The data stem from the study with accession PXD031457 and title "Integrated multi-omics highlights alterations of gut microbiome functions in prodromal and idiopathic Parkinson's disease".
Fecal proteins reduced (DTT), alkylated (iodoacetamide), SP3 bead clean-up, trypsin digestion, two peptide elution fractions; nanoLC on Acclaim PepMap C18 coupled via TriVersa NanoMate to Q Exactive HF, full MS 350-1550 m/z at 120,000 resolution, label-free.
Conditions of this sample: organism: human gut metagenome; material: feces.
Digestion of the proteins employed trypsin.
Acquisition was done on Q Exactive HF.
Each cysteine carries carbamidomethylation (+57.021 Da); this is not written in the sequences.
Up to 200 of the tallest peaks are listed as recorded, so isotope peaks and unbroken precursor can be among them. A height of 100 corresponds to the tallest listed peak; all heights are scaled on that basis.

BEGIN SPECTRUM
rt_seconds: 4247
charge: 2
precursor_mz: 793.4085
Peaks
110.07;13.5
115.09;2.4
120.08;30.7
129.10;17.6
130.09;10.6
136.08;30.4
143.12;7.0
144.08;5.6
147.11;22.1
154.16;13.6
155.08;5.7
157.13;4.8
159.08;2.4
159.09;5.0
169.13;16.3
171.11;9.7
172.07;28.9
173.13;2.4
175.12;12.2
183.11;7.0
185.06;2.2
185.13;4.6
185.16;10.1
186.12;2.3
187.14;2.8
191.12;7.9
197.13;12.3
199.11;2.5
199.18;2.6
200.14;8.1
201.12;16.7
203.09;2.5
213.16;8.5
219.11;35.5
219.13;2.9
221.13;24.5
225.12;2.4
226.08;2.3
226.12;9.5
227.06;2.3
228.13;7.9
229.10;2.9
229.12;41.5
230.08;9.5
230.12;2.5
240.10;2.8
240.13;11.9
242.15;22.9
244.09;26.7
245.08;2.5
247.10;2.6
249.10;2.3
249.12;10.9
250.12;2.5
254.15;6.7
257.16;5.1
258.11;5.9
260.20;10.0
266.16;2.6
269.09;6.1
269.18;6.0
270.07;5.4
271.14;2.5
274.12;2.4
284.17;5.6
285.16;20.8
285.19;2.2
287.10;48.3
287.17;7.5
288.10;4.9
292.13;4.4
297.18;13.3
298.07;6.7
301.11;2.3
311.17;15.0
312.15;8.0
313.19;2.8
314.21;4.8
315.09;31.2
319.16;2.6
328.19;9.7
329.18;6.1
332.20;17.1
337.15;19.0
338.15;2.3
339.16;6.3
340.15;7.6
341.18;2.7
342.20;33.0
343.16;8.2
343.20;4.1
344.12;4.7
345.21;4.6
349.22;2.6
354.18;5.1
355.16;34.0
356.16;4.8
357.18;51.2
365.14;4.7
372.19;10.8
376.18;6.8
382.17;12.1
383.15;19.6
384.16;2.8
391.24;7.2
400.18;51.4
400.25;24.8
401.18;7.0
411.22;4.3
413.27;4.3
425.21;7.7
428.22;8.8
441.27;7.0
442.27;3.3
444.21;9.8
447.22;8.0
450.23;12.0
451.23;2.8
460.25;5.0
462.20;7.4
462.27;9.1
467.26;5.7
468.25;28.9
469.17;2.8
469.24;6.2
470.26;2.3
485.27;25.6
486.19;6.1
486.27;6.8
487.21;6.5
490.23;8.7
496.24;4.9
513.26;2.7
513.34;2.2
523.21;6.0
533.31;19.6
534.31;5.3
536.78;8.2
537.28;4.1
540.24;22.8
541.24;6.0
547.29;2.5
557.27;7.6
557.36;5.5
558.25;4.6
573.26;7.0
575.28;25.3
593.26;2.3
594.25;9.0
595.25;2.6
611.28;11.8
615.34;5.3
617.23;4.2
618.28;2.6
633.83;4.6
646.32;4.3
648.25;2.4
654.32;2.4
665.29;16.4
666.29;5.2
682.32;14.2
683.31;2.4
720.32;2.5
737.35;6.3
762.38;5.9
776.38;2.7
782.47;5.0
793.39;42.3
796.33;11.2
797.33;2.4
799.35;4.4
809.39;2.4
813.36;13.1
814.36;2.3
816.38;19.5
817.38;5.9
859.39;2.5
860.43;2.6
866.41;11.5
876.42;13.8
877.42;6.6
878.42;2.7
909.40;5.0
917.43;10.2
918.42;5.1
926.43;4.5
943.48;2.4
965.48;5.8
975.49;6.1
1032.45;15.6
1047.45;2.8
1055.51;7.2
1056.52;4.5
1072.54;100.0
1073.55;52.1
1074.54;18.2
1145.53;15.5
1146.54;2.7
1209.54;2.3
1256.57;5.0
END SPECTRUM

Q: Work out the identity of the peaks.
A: 400.18 y8-NH3^2 | 229.12 b2 | 342.20 b3 | 147.11 y1 | 816.38 y8 | 129.10 y1-H2O | 201.12 a2 | 1032.45 y10 | 1145.53 y11 | 130.09 y1-NH3 | 917.43 y9 | 490.23 y5 | 441.27 b4 | 817.38 y8 iso1 | 314.21 a3 | 799.35 y8-NH3 | 413.27 a4 | 343.20 b3 iso1 | 442.27 b4 iso1 | 1146.54 y11 iso1 | 319.16 y3 | 618.28 y6

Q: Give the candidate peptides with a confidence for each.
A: IDLVIDTPTQGNGDK - 0.99

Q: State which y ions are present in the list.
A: y1, y3, y5, y6, y8, y9, y10 and y11.

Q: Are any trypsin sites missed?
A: No missed sites.

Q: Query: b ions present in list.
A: b2, b3 and b4.